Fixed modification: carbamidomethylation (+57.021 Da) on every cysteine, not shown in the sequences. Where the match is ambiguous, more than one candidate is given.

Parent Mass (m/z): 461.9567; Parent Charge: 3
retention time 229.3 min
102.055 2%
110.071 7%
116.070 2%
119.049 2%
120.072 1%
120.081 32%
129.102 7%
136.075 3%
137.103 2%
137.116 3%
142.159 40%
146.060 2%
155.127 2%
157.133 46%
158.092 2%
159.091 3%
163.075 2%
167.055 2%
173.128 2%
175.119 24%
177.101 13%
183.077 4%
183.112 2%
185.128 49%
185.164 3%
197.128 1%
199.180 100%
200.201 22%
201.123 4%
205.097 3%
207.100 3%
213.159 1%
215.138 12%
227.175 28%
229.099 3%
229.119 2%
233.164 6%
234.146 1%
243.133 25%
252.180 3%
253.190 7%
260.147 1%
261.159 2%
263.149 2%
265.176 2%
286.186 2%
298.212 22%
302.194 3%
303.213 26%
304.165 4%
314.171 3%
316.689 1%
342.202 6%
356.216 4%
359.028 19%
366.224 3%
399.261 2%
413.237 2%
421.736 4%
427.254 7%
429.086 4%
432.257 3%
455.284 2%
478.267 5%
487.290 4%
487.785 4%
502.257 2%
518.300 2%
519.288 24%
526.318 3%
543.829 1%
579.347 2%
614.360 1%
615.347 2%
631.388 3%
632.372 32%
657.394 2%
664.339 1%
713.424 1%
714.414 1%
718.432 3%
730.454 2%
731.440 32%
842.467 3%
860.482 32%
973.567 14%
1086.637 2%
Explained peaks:
- 175.119: y1 +R
- 303.213: y2 +K
- 432.257: y3 +Q(+0.98)
- 519.288: y4 +S
- 260.147: y4^2
- 632.372: y5 +L
- 316.689: y5^2
- 731.440: y6 +V
- 366.224: y6^2
- 860.482: y7 +E
- 973.567: y8 +L
- 487.290: y8^2
- 543.829: y9^2 +L
- 579.347: y10^2 +A
- 227.175: b2 +LI
- 298.212: b3 +A
- 158.092: y1-NH3
- 286.186: y2-NH3
- 502.257: y4-NH3
- 614.360: y5-H2O
- 615.347: y5-NH3
- 713.424: y6-H2O
- 714.414: y6-NH3
- 842.467: y7-H2O
- 421.736: y7-H2O^2
- 199.180: a2
- 157.133: int IA-CO
- 173.128: int LS-CO
- 183.112: int LS-H2O
- 185.128: int IA
- 185.164: int VL-CO
- 201.123: int LS
- 213.159: int VL
- 215.138: int LE-CO
- 229.119: int EV
- 243.133: int LE
- 342.202: int LEV
- 356.216: int LLE
- 427.254: int ALLE
- 455.284: int LLEV
- 102.055: imm(E)
Top candidate: LIALLEVLSQ(+0.98)KR, probability 0.99
Elemental formula: C63H114N16O18
Calculated mass: 1382.8497 Da
Precursor mass error: -1.0 ppm
Cleavages seen: 10 of 11
Observed mass: 1382.848 Da

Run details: The sample derives from Homo sapiens. Sample details: material: eutopic endometrial stromal cells; clinical group: control (no endometriosis); method: SILAC spike-in standard, Q Exactive LC-MS/MS. Proteins were cut into peptides with trypsin. Dissociation method: HCD.